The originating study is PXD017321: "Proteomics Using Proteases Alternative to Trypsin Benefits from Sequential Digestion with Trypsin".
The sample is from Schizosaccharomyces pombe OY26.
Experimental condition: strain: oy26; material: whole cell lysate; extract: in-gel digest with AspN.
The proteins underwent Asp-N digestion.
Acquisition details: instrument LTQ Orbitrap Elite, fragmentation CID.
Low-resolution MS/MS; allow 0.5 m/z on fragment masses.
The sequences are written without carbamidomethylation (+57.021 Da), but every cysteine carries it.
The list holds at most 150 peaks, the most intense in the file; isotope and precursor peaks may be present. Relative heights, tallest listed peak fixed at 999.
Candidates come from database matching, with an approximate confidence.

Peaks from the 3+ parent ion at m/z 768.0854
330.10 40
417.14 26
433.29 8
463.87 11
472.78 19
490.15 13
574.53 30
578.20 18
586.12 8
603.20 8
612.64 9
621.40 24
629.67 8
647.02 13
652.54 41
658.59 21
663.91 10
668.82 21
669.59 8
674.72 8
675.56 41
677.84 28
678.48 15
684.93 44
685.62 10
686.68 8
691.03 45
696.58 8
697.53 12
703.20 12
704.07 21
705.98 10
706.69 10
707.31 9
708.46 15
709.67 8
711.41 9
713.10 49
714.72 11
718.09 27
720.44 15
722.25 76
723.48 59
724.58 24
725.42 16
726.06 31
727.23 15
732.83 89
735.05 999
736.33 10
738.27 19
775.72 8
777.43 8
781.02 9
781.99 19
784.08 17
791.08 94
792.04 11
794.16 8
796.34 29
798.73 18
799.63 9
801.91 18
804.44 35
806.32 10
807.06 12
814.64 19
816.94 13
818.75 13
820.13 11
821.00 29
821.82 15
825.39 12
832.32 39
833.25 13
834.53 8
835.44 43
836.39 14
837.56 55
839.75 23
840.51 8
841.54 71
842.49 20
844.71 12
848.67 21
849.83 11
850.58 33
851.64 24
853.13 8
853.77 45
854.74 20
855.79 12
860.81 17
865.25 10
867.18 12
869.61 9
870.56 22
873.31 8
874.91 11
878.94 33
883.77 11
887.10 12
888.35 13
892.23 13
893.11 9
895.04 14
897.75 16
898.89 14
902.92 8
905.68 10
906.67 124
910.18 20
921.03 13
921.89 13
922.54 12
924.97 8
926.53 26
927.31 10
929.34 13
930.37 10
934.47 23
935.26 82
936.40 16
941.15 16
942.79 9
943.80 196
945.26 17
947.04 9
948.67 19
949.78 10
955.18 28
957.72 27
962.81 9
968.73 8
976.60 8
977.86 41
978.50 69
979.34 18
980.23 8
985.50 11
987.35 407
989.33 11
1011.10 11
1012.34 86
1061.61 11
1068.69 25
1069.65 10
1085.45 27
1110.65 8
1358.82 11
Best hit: DGREKSVTAPLSLIITGFSPVD
How sure: highly likely
Not ruled out: none in contention
Calculated mass: 2301.2216 Da | Precursor mass error: +5.5 ppm | Matched intensity: 21% | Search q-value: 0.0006 | Observed mass: 2301.234 Da | Residues the ladder does not order: D1-L13, G17-F18, P20-D22
Ion assignments: 330.10 [y3], 417.14 [y4], 677.84 [b13(2+)], 722.25 [y7], 791.08 [b15(2+)], 835.44 [y8], 836.39 [y8 iso1], 841.54 [b16(2+)], 943.80 [b18(2+)], 987.35 [y19(2+) or b19(2+)]